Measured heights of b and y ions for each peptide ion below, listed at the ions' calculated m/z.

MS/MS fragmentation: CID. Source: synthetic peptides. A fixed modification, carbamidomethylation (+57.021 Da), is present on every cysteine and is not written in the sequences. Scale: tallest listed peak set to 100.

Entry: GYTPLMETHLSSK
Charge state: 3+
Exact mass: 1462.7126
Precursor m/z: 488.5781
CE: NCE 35
mass/charge,relative abundance,label
147.113,1,y1
221.092,9,b2
234.145,1,y2
286.164,2,y5++
321.177,2,y3
322.140,16,b3
336.687,22,y6++
401.209,5,y7++
419.193,1,b4
434.261,4,y4
466.729,12,y8++
523.271,20,y9++
532.277,1,b5
571.320,8,y5
571.797,66,y10++
572.279,45,b10++
615.795,1,b11++
622.321,100,y11++
659.311,2,b12++
672.367,1,y6
792.360,1,b7
801.410,1,y7
932.451,1,y8
1143.550,1,b10
$$$$

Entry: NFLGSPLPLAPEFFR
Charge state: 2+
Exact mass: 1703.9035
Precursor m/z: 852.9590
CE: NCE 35
mass/charge,relative abundance,label
262.119,4,b2
322.187,2,y2
375.203,13,b3
432.224,5,b4
440.240,1,y7++
469.256,3,y3
488.766,3,y8++
519.256,14,b5
545.308,1,y9++
593.835,2,y10++
598.298,2,y4
616.309,2,b6
637.351,5,y11++
665.861,4,y12++
695.351,72,y5
722.403,17,y13++
729.393,17,b7
766.388,26,y6
795.938,5,y14++
826.446,2,b8
879.472,2,y7
939.530,10,b9
976.525,75,y8
1010.567,34,b10
1089.609,4,y9
1107.620,1,b11
1186.662,100,y10
1236.662,2,b12
1273.694,16,y11
1330.715,34,y12
1383.731,2,b13
1443.799,2,y13
1530.799,2,b14
$$$$

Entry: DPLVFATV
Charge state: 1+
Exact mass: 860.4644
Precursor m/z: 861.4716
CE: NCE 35
mass/charge,relative abundance,label
290.171,1,y3
326.171,9,b3
425.239,21,b4
437.239,3,y4
536.308,3,y5
572.308,27,b5
643.345,83,b6
649.392,1,y6
744.393,100,b7
746.445,1,y7
$$$$

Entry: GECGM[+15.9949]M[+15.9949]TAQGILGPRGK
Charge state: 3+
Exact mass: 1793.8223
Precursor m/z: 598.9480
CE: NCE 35
mass/charge,relative abundance,label
187.071,3,b2
204.134,1,y2
229.148,1,y4++
257.658,1,y5++
314.200,2,y6++
347.102,7,b3
360.235,1,y3
370.742,1,y7++
399.253,2,y8++
404.123,1,b4
457.288,2,y4
463.283,1,y9++
498.801,2,y10++
514.310,8,y5
549.325,4,y11++
551.159,3,b5
622.843,8,y12++
627.394,6,y6
696.360,9,y13++
698.194,2,b6
724.871,44,y14++
740.478,1,y7
796.355,5,b15++
797.499,3,y8
799.242,1,b7
804.886,100,y15++
869.408,1,y16++
870.279,1,b8
925.558,1,y9
996.595,1,y10
998.338,1,b9
1055.359,1,b10
1097.643,1,y11
1168.443,1,b11
1281.527,1,b12
$$$$

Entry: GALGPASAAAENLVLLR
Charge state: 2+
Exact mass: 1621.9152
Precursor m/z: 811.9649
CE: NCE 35
mass/charge,relative abundance,label
242.150,1,b3
288.203,10,y2
299.171,2,b4
396.224,1,b5
401.287,51,y3
467.261,10,b6
500.355,26,y4
554.293,15,b7
578.838,1,y11++
613.440,6,y5
614.356,1,y12++
625.330,25,b8
662.883,69,y13++
691.394,60,y14++
696.367,22,b9
727.482,31,y6
747.936,60,y15++
767.405,23,b10
783.454,5,y16++
856.525,38,y7
896.447,15,b11
927.562,72,y8
998.599,100,y9
1010.490,3,b12
1069.636,59,y10
1123.574,13,b13
1156.668,36,y11
1222.643,39,b14
1227.706,3,y12
1324.758,17,y13
1335.727,17,b15
1381.780,8,y14
1448.811,25,b16
1494.864,1,y15
$$$$

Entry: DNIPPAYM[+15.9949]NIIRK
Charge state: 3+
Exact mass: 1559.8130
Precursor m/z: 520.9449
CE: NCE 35
mass/charge,relative abundance,label
147.113,1,y1
152.111,1,y2++
230.077,14,b2
265.195,1,y4++
303.214,1,y2
322.216,1,y5++
343.161,9,b3
416.298,1,y3
440.214,1,b4
477.266,2,y7++
529.382,1,y4
537.267,1,b5
561.310,13,y9++
608.304,1,b6
609.837,100,y10++
643.425,2,y5
666.379,16,y11++
723.400,1,y12++
771.367,1,b7
790.460,1,y6
918.403,1,b8
953.524,1,y7
1024.561,1,y8
1121.614,1,y9
$$$$

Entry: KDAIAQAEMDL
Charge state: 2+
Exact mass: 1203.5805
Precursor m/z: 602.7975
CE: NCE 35
mass/charge,relative abundance,label
244.129,13,b2
247.129,43,y2
250.147,1,b5++
314.177,1,b6++
315.166,7,b3
349.695,1,b7++
378.169,25,y3
414.217,3,b8++
428.250,61,b4
479.737,8,b9++
499.287,36,b5
507.212,20,y4
537.250,100,b10++
578.249,49,y5
627.346,63,b6
698.383,45,b7
706.308,30,y6
777.345,63,y7
827.426,66,b8
890.429,6,y8
958.466,71,b9
961.466,4,y9
1073.493,28,b10
1076.493,2,y10
$$$$

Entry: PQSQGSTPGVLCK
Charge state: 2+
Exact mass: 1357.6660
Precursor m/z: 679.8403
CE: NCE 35
mass/charge,relative abundance,label
226.119,25,b2
307.143,14,y2
313.151,7,b3
337.189,1,y6++
420.228,24,y3
431.229,1,y8++
441.209,10,b4
498.231,3,b5
519.296,2,y4
567.285,4,y11++
576.317,4,y5
585.263,4,b6
631.314,5,y12++
673.370,60,y6
686.310,1,b7
774.418,16,y7
783.363,1,b8
840.385,1,b9
861.450,14,y8
918.471,47,y9
939.453,14,b10
1046.530,15,y10
1052.537,12,b11
1133.562,100,y11
1212.568,5,b12
1261.620,2,y12
$$$$